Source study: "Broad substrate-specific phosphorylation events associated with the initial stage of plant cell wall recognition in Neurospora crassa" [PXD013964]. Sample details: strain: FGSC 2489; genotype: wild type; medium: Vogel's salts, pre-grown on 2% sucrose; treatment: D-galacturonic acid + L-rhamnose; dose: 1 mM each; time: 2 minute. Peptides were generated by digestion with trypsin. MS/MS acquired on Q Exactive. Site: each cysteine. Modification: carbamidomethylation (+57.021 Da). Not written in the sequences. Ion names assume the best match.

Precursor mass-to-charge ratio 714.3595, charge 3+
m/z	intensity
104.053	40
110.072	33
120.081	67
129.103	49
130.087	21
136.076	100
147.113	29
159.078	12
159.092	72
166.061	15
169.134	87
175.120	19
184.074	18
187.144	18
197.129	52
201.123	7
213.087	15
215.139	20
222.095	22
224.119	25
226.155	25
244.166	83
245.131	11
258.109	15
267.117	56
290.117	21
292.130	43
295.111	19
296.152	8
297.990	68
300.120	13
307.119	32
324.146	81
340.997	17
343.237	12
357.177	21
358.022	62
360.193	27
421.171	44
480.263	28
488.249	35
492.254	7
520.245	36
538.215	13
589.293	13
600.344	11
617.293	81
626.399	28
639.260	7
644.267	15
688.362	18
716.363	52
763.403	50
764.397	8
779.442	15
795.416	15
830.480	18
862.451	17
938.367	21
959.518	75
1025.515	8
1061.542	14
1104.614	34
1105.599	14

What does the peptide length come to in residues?
It contains 18 residues.

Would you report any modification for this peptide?
No, none.

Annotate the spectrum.
imm. Y 136.08; y2 244.17; int PVYQE 617.29; y8 959.52; imm. W 159.09; a2 267.12; int PVYQEV 716.36; y6 763.40; y1-H2O 129.10; int YQE 421.17; imm. M 104.05; int VYQE 520.25; int PVYQ 488.25; y1 147.11; y8²⁺ 480.26; int PVY 360.19; y2-H2O 226.16; int QEV 357.18; y1-NH3 130.09; b8-H2O 938.37; b2 295.11; y7 862.45; b4 538.22; y3 343.24; y5 600.34; b5 639.26

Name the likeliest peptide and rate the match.
MYWGTSETLLPVYQEVPK, 0.99

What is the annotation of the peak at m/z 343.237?
m/z 343.237, ion y3, the last 3 residues (VPK), charge 1+.

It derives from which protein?
Probable ATP-citrate synthase subunit 1 (B14D6.310, Q8X097), residues 97 to 114.